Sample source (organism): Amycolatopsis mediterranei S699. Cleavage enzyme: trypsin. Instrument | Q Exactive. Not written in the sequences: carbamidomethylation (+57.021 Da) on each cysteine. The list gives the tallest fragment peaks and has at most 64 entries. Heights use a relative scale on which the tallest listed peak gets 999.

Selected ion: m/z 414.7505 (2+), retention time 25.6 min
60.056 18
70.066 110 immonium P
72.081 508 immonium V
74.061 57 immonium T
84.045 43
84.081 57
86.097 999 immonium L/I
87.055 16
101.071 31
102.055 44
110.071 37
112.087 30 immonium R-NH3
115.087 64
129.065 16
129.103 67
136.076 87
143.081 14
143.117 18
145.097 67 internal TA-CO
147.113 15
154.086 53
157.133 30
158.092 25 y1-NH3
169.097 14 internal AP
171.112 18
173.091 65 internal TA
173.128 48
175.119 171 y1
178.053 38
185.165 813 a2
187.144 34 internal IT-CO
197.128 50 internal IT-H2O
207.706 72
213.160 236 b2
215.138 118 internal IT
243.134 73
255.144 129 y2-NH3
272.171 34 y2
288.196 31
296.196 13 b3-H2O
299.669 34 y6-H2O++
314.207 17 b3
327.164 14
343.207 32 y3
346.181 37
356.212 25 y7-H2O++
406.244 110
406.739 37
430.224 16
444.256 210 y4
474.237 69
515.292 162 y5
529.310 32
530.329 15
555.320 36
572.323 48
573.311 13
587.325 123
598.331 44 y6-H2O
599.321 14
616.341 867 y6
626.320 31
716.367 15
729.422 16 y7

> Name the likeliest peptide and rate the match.
VITATAPR
Confidence: firm
Other possibilities: none in contention